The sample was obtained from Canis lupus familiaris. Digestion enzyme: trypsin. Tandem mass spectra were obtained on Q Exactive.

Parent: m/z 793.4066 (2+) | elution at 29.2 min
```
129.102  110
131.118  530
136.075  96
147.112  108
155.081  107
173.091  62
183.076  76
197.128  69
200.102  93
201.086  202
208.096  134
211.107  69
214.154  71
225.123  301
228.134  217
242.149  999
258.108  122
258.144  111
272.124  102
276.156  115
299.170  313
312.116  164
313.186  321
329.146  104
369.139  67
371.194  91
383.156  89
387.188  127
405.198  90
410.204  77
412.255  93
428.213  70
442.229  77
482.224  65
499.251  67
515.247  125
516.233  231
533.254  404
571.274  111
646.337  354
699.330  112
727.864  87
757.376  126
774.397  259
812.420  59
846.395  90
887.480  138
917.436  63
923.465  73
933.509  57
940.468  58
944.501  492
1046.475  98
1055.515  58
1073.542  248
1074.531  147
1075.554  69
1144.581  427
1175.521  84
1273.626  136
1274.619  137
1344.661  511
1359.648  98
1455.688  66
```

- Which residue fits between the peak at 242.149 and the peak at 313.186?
  Peak-to-peak difference 71.037; matches alanine (A), residue mass 71.037.

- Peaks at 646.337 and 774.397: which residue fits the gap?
  That is a gap of 128.060, so it matches glutamine (Q) (residue mass 128.059).

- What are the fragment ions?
  147.112  y1
276.156  y2
405.198  y3
533.254  y4
646.337  y5
774.397  y6
887.480  y7
944.501  y8
1073.542  y9
1144.581  y10
1273.626  y11
1344.661  y12
242.149  b2
313.186  b3
442.229  b4
699.330  b7
812.420  b8
940.468  b9
129.102  y1-18
258.144  y2-18
387.188  y3-18
515.247  y4-18
516.233  y4-17
757.376  y6-17
1455.688  y13-17
727.864  y13-18(2+)
225.123  b2-17
214.154  a2
173.091  internal AE-28
183.076  internal AE-18
200.102  internal QA
201.086  internal AE
258.108  internal QE
272.124  internal AEA
329.146  internal QAE
371.194  internal IQE
428.213  internal EGLQ
499.251  internal QIQE
1274.619  y11 iso1

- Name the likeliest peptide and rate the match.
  {"LQAEAEGLQIQEEK": 0.99}
Another precursor seems to contribute: VQALEEANNDLENK, charge 2, m/z 793.88; its peaks: b2 228.134, b3 299.170, b4 412.255, y7 846.395, y8 917.436, y9 1046.475, y10 1175.521